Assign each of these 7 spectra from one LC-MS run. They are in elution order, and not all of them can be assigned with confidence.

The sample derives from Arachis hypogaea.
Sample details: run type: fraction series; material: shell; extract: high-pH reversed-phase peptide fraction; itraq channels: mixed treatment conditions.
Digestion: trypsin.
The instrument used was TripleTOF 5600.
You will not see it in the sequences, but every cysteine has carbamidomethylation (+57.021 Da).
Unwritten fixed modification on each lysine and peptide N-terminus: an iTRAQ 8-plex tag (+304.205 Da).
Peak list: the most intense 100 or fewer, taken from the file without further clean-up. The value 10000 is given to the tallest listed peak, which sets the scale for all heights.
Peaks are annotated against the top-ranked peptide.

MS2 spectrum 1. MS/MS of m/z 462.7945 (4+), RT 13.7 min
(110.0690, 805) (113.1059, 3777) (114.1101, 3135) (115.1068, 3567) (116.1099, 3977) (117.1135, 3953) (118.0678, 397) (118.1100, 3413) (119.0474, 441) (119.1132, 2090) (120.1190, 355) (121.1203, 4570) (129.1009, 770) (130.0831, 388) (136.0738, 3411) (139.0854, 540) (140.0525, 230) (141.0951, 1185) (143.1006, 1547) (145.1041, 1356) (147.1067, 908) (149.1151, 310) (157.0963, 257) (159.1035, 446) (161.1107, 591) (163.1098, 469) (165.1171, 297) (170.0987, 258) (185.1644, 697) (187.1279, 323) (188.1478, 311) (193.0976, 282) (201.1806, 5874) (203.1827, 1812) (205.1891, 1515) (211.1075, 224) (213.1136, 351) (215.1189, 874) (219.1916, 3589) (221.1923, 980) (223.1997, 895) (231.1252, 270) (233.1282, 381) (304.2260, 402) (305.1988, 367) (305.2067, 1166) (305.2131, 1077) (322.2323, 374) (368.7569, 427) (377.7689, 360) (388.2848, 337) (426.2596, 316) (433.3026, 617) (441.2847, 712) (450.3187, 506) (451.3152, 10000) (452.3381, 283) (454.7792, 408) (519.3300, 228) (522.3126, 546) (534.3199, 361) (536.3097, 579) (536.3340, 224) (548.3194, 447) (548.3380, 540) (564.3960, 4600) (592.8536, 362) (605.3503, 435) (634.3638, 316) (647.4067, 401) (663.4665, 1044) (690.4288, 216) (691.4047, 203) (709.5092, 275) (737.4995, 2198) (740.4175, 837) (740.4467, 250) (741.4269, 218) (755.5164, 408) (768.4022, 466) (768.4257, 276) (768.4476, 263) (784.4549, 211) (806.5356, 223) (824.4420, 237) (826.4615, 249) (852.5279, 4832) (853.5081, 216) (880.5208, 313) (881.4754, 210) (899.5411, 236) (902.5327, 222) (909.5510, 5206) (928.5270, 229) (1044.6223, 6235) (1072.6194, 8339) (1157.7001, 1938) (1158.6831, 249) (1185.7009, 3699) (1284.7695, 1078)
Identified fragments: 113.1059 = reporter, 114.1101 = reporter, 115.1068 = reporter, 116.1099 = reporter, 117.1135 = reporter, 118.1100 = reporter, 119.1132 = reporter, 120.1190 = reporter, 121.1203 = reporter, 136.0738 = imm(Y), 305.2131 = tag ion, 433.3026 = y1-18, 451.3152 = y1, 564.3960 = y2, 663.4665 = y3, 690.4288 = b7-18^2, 709.5092 = a1, 737.4995 = b1, 852.5279 = b2, 909.5510 = b3, 1044.6223 = a4, 1072.6194 = b4, 1157.7001 = a5, 1185.7009 = b5, 1284.7695 = b6
Candidates:
  KN(deam)GYIVIK (secure)
Formula: C65[13C]21H146N19[15N]3O21; Calculated mass: 1847.1648 Da

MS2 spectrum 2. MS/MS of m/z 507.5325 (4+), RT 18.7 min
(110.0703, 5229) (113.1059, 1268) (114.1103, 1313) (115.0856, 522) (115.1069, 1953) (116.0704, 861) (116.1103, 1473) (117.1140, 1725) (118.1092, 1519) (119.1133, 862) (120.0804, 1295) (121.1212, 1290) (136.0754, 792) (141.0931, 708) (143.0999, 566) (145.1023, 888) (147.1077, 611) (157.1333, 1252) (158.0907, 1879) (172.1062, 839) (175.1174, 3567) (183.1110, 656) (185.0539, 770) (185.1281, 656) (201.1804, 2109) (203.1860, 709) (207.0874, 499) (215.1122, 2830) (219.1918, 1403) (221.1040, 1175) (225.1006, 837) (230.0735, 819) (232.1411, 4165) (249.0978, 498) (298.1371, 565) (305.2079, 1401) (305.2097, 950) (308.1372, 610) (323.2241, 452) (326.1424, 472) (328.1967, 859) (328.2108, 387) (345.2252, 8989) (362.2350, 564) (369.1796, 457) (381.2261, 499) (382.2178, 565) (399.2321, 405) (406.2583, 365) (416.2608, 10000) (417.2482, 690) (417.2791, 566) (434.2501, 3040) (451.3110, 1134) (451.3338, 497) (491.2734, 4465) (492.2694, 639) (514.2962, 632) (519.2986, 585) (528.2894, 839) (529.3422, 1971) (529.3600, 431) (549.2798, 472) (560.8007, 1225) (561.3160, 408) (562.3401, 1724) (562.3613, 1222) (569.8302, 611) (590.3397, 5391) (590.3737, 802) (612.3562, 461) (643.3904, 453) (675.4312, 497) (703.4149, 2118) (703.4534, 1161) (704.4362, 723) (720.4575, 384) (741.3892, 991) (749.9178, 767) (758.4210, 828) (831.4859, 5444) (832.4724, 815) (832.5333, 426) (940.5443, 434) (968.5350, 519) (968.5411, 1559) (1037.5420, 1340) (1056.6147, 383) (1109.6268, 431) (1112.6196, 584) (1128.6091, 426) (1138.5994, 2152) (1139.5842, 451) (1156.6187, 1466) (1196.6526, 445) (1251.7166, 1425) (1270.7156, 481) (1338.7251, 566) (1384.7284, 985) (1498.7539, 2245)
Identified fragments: 110.0703 = imm(H), 113.1059 = reporter, 114.1103 = reporter, 115.1069 = reporter, 116.1103 = reporter, 117.1140 = reporter, 118.1092 = reporter, 119.1133 = reporter, 121.1212 = reporter, 157.1333 = internal LA-28, 158.0907 = y1-17, 175.1174 = y1, 185.1281 = internal LA, 215.1122 = y2-17, 230.0735 = internal N(deam)N, 232.1411 = y2, 305.2097 = tag ion, 326.1424 = internal HST, 328.1967 = y3-17, 345.2252 = y3, 399.2321 = y4-17, 406.2583 = a1, 416.2608 = y4, 434.2501 = b1, 491.2734 = b2, 528.2894 = b7^2, 529.3422 = y5, 562.3401 = a3, 590.3397 = b3, 643.3904 = y6, 675.4312 = a4, 703.4149 = b4, 741.3892 = y7-17, 758.4210 = y7, 831.4859 = b5, 940.5443 = a6, 968.5411 = b6, 1037.5420 = b7-18, 1138.5994 = b8-18, 1139.5842 = b8-17, 1156.6187 = b8, 1196.6526 = y11, 1251.7166 = b9-18, 1384.7284 = b10, 1498.7539 = b11
Candidates:
  EGVIQHSTIN(deam)NLAIGR (probable)
  EGVIQHSTINN(deam)LAIGR (outside chance)
Formula: C80[13C]7H147N26[15N]O28; Calculated mass: 2026.1114 Da

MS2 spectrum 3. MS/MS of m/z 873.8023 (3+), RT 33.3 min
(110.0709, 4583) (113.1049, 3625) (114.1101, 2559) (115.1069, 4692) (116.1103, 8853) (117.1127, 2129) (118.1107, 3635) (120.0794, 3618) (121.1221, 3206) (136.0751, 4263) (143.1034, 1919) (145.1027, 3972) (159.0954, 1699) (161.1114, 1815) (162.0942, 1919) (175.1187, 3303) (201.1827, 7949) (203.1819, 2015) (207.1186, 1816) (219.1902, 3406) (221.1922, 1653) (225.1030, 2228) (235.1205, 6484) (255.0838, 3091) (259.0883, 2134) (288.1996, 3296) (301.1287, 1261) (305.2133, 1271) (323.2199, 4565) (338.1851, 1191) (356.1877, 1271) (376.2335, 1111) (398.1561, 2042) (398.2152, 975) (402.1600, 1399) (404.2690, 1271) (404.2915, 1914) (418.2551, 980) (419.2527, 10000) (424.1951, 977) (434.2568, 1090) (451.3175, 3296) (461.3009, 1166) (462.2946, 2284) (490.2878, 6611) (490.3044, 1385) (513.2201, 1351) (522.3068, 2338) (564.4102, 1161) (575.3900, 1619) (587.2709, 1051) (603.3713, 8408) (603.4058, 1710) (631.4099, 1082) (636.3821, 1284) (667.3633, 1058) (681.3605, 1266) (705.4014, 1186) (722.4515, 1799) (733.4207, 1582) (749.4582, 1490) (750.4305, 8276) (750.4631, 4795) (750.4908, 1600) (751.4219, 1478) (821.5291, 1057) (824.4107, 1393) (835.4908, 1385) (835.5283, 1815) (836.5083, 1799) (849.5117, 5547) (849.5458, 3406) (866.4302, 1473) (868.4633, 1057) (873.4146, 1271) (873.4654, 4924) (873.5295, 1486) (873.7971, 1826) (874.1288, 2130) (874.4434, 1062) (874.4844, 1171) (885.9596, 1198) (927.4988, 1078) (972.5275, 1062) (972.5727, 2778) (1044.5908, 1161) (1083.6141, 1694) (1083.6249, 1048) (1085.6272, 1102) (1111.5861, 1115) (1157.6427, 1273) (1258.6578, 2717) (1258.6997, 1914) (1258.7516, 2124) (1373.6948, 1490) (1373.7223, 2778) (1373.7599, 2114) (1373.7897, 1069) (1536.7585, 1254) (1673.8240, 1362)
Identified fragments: 110.0709 = imm(H), 113.1049 = reporter, 114.1101 = reporter, 115.1069 = reporter, 116.1103 = reporter, 117.1127 = reporter, 118.1107 = reporter, 121.1221 = reporter, 136.0751 = imm(Y), 175.1187 = y1, 288.1996 = y2, 305.2133 = tag ion, 402.1600 = internal N(deam)TNA, 418.2551 = y7^2, 419.2527 = b1, 424.1951 = internal TNAH, 462.2946 = a2, 490.2878 = b2, 522.3068 = y4, 575.3900 = a3, 603.3713 = b3, 681.3605 = b9^2, 722.4515 = a4, 733.4207 = b4-17, 750.4305 = b4, 824.4107 = b12^2, 835.4908 = y7, 849.5117 = b5, 873.7971 = prec^3, 874.1288 = prec^3 iso1, 885.9596 = y15^2, 972.5727 = y8, 1083.6249 = b7, 1157.6427 = y10, 1258.6997 = y11, 1373.7223 = y12, 1536.7585 = y13, 1673.8240 = y14
Candidates:
  NALFVPHYN(deam)TNAHSIIYALR (secure)
Formula: C114[13C]7H183N32[15N]O32; Calculated mass: 2618.3912 Da

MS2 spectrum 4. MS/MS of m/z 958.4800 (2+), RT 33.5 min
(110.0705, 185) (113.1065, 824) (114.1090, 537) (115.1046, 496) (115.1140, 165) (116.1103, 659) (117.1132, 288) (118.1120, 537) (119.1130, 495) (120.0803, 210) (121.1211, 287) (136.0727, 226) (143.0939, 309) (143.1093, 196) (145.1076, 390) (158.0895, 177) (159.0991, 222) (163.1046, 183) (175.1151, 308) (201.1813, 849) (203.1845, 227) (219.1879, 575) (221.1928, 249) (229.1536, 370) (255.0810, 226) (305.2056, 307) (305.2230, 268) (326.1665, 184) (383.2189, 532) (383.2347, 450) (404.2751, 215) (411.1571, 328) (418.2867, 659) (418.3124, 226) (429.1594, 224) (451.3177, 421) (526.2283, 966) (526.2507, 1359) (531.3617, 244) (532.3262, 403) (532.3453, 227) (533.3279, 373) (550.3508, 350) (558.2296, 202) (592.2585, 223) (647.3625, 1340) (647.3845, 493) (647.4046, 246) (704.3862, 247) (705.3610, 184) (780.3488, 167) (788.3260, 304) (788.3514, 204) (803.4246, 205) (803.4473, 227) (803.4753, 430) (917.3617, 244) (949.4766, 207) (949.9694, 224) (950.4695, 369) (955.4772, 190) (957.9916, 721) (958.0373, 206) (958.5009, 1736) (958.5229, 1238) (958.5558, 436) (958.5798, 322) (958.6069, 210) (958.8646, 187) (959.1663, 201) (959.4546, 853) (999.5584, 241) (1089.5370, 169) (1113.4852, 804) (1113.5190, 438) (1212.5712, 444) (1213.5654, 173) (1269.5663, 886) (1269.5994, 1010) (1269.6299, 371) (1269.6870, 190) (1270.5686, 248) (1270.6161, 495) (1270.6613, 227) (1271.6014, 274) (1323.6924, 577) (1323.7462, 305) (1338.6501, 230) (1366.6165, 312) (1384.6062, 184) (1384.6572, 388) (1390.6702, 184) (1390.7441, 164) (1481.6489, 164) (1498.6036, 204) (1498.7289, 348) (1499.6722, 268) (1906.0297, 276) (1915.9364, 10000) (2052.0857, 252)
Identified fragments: 113.1065 = reporter, 114.1090 = reporter, 115.1046 = reporter, 115.1140 = reporter, 116.1103 = reporter, 117.1132 = reporter, 118.1120 = reporter, 119.1130 = reporter, 121.1211 = reporter, 136.0727 = imm(Y), 158.0895 = y1-17, 526.2507 = y4, 532.3453 = b2, 647.3625 = b3, 704.3862 = b4, 788.3514 = y6, 803.4473 = b5, 949.4766 = prec-18^2, 999.5584 = b7, 1113.5190 = y9, 1212.5712 = y10, 1213.5654 = y10 iso1, 1269.5994 = y11, 1366.6165 = y12-18, 1384.6062 = y12, 1481.6489 = y13-17
Candidates:
  LNN(deam)GVPVEFDGYMR (uncertain)

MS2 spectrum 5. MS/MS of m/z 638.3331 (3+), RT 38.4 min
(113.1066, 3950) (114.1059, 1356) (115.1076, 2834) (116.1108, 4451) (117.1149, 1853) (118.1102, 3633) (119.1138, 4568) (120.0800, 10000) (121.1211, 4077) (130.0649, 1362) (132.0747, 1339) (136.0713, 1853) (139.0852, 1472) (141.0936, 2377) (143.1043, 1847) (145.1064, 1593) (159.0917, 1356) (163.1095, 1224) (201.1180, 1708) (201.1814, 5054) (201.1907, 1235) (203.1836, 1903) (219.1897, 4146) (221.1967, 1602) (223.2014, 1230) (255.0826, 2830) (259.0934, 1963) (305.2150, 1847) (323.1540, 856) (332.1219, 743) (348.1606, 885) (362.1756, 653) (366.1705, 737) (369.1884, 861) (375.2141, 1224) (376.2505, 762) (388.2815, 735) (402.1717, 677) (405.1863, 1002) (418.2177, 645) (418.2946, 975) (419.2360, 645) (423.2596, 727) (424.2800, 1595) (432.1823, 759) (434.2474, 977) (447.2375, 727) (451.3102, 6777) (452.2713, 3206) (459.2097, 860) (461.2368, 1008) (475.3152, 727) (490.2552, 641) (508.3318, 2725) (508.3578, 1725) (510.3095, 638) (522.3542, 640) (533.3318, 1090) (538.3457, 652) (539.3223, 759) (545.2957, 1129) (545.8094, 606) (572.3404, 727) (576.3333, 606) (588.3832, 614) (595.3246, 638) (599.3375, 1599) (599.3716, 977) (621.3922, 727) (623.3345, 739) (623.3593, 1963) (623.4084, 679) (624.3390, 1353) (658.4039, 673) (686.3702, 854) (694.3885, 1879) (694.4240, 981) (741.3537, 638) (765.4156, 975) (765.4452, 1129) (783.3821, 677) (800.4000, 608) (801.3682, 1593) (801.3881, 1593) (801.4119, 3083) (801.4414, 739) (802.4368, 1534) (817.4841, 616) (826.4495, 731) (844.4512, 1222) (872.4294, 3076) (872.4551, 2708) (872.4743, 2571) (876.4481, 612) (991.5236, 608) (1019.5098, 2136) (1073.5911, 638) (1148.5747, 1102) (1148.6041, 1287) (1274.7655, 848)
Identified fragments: 113.1066 = reporter, 114.1059 = reporter, 115.1076 = reporter, 116.1108 = reporter, 117.1149 = reporter, 118.1102 = reporter, 119.1138 = reporter, 121.1211 = reporter, 424.2800 = a1, 451.3102 = y1, 452.2713 = b1, 508.3318 = y2, 599.3375 = b2, 623.3593 = y3, 686.3702 = b3, 694.3885 = y4, 765.4452 = y5, 783.3821 = b4-18, 801.4119 = b4, 872.4551 = b5, 1019.5098 = b6, 1148.5747 = b7
Candidates:
  FFSDAFEAAN(deam)GK (probable)
Formula: C74[13C]14H129N19[15N]2O26; Calculated mass: 1911.9828 Da; Taxon: Arachis hypogaea

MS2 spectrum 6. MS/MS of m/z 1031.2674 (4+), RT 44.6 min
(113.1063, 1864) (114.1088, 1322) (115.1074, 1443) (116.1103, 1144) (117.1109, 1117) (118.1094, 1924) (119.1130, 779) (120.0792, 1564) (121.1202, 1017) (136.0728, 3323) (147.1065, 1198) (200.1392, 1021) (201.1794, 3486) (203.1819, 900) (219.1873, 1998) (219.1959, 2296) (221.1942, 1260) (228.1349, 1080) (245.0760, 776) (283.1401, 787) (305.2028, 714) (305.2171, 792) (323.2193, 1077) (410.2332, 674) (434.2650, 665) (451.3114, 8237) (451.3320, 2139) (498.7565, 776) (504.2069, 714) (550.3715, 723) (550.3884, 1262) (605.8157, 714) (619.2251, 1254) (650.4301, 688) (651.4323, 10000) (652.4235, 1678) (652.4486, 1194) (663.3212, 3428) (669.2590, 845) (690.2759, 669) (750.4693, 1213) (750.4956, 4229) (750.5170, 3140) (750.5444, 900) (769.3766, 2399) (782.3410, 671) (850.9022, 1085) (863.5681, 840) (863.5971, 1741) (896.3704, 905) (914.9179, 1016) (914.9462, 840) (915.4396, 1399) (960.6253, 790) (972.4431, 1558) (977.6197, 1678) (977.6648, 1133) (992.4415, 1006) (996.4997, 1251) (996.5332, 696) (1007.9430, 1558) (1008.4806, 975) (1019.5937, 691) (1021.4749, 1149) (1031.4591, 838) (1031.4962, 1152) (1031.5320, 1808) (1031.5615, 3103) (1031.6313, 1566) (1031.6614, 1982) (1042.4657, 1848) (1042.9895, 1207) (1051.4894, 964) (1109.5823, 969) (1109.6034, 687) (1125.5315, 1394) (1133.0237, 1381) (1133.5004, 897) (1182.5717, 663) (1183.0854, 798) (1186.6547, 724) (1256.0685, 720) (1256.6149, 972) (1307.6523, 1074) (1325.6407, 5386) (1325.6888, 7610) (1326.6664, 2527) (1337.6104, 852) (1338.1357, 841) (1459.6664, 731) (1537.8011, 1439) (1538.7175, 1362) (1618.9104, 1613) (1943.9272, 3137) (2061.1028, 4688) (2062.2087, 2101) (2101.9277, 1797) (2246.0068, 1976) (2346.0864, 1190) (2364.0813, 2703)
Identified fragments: 113.1063 = reporter, 114.1088 = reporter, 115.1074 = reporter, 116.1103 = reporter, 117.1109 = reporter, 118.1094 = reporter, 119.1130 = reporter, 121.1202 = reporter, 136.0728 = imm(Y), 200.1392 = internal NL-28, 228.1349 = internal NL, 245.0760 = internal ED, 451.3114 = y1, 498.7565 = b6^2, 504.2069 = internal PDYQ, 550.3884 = y2, 605.8157 = b8^2, 651.4323 = y3, 663.3212 = b9^2, 750.4956 = y4, 769.3766 = b11^2, 850.9022 = b12^2, 863.5971 = y5, 914.9462 = b13^2, 972.4431 = b14^2, 977.6197 = y6, 996.4997 = b6, 1042.4657 = b16-18^2, 1042.9895 = b16-17^2, 1051.4894 = b16^2, 1109.5823 = b7, 1133.0237 = b17^2, 1182.5717 = b18^2, 1256.0685 = b19^2, 1307.6523 = b9-18, 1325.6407 = b9, 1337.6104 = b20^2, 1459.6664 = b22^2, 1943.9272 = b14, 2101.9277 = b16, 2346.0864 = b18-18, 2364.0813 = b18
Candidates:
  SFGREDITDPDYQN(deam)ASYVFYDENLNLVTVK (favoured)
  SFGREDITDPDYQ(deam)NASYVFYDENLNLVTVK (outside chance)

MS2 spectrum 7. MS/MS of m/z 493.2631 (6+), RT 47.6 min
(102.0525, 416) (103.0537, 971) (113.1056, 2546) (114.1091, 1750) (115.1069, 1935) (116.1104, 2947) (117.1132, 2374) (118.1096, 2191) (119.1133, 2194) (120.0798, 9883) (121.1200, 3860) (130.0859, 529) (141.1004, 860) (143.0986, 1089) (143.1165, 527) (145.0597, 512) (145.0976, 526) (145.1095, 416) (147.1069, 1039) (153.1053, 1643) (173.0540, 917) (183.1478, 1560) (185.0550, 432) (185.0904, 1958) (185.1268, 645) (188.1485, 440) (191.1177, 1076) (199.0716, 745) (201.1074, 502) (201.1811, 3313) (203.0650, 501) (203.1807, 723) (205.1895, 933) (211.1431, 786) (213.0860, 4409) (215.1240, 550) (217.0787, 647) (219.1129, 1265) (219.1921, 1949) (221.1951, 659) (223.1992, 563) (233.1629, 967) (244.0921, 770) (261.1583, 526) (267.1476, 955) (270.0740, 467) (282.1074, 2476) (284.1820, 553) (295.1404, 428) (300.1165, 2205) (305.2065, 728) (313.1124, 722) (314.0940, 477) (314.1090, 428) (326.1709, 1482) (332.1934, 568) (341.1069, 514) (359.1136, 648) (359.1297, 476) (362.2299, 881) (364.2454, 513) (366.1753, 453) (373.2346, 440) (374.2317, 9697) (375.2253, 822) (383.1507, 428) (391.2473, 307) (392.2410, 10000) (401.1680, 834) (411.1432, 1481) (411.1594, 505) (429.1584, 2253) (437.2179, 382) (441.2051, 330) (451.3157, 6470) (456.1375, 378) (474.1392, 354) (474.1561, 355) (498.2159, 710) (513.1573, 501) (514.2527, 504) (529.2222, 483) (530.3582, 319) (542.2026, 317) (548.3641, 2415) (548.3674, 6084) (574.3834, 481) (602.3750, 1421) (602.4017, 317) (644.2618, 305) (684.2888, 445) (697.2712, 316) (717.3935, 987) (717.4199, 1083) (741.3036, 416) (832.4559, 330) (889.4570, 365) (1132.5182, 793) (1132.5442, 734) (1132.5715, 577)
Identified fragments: 113.1056 = reporter, 114.1091 = reporter, 115.1069 = reporter, 116.1104 = reporter, 117.1132 = reporter, 118.1096 = reporter, 119.1133 = reporter, 121.1200 = reporter, 244.0921 = internal N(deam)GA, 282.1074 = internal PDS-18, 300.1165 = internal PDS, 326.1709 = internal PID, 332.1934 = internal IAF, 364.2454 = a1, 392.2410 = b1, 429.1584 = internal PDSE, 451.3157 = y1, 498.2159 = internal PIDN(deam)G, 530.3582 = y2-18, 548.3674 = y2, 574.3834 = a3, 602.3750 = b3, 717.4199 = b4, 889.4570 = b6, 1132.5442 = b9
Candidates:
  SPIDN(deam)GADGIAFFIAAPDSEIPK (favoured)